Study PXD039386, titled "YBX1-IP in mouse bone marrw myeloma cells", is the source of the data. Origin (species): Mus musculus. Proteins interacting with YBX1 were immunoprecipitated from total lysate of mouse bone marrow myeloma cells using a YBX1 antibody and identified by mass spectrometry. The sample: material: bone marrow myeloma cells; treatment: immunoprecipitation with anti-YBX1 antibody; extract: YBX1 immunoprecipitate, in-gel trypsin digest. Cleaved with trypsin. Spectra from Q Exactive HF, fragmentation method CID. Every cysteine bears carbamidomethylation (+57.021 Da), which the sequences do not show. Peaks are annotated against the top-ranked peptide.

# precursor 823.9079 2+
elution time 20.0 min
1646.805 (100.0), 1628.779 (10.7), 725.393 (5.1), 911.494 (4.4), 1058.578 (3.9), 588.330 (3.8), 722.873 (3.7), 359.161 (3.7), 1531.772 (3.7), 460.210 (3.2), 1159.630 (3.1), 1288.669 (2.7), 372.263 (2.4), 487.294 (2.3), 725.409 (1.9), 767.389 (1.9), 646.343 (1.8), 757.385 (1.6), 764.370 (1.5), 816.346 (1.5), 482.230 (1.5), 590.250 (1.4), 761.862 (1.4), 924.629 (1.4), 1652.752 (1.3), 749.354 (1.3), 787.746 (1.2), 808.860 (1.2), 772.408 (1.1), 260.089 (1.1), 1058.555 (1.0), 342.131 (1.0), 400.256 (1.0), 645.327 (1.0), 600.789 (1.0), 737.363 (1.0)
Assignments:
  372.26 y(3)
  487.29 y(4)
  588.33 y(5)
  725.39 y(6)
  911.49 y(8)
  1058.56 y(9)
  1159.63 y(10)
  1288.67 y(11)
  722.87 y(13)^2+
  1531.77 y(14)
  260.09 b(3)
  359.16 b(4)
  757.39 y(14)-H2O^2+
  1646.81 p
Best match: DSGVETFSVHTDKPK
ID confidence: 99%
Error: +3.9 ppm
Protein match: Tight junction protein 1 (Tjp1, P39447)
Organism: Mus musculus
Order not fixed by the main ion series: S8-V9, K13-K15